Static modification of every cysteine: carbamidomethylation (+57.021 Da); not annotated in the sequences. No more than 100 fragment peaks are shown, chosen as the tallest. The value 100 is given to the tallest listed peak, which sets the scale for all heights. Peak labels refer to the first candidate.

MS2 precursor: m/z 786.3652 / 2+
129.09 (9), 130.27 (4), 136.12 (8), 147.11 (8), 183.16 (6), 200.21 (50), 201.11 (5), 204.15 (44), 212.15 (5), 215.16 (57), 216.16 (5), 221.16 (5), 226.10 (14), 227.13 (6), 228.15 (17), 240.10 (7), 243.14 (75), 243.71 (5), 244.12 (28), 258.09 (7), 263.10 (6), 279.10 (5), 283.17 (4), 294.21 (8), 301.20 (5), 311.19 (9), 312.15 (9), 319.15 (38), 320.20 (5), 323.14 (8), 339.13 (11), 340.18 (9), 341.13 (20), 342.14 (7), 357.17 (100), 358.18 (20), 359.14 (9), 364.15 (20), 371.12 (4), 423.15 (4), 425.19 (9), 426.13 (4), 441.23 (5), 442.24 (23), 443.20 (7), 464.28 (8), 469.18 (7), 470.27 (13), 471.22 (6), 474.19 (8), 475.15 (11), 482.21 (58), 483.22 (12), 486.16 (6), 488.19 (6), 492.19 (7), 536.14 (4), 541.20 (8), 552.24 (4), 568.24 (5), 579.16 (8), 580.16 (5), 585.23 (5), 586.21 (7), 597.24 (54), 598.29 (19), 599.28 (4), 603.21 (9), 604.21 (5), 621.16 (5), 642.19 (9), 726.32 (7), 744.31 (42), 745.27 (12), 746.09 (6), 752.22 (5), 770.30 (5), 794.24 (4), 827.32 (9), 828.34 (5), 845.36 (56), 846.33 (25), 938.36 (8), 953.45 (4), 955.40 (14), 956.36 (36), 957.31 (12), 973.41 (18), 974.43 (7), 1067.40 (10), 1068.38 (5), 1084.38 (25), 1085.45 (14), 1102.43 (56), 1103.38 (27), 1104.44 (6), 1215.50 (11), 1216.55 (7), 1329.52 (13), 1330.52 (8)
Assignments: 147.11 [y1], 204.15 [y2], 319.15 [y3], 482.21 [y4], 597.24 [y5], 744.31 [y6], 845.36 [y7], 423.15 [y7^2], 973.41 [y8], 1102.43 [y9], 1215.50 [y10], 1329.52 [y11], 243.14 [b2], 357.17 [b3], 470.27 [b4], 129.09 [y1-H2O], 301.20 [y3-H2O], 464.28 [y4-H2O], 579.16 [y5-H2O], 726.32 [y6-H2O], 827.32 [y7-H2O], 955.40 [y8-H2O], 956.36 [y8-NH3], 1084.38 [y9-H2O], 226.10 [b2-NH3], 339.13 [b3-H2O], 215.16 [a2], 442.24 [a4], 136.12 [Y immonium], 358.18 [b3 M+1], 483.22 [y4 M+1], 598.29 [y5 M+1], 745.27 [y6 M+1], 846.33 [y7 M+1], 957.31 [y8-NH3 M+1], 974.43 [y8 M+1], 1103.38 [y9 M+1], 1216.55 [y10 M+1], 1330.52 [y11 M+1]
Call: IENIEQTFDYDGK, confident, 99%
Modifications: none; Monoisotopic mass: 1570.7151 Da; Precursor error: +0.5 ppm; Share of listed intensity explained: 66%; Cleavages seen: 11 of 12; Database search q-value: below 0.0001; Protein's organism: Trichodesmium erythraeum; Residues whose order the peaks leave open: I1-E2

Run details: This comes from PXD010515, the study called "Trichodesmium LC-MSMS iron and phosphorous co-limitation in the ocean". Sample organism: Trichodesmium erythraeum IMS101. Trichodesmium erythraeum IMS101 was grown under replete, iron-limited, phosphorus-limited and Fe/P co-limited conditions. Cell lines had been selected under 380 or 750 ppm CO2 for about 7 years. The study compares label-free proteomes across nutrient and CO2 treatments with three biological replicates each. Sample conditions: strain: IMS101. Enzyme used for proteolysis: trypsin. Spectrometer: Orbitrap Fusion. Expect fragment mass errors of up to 0.5 m/z.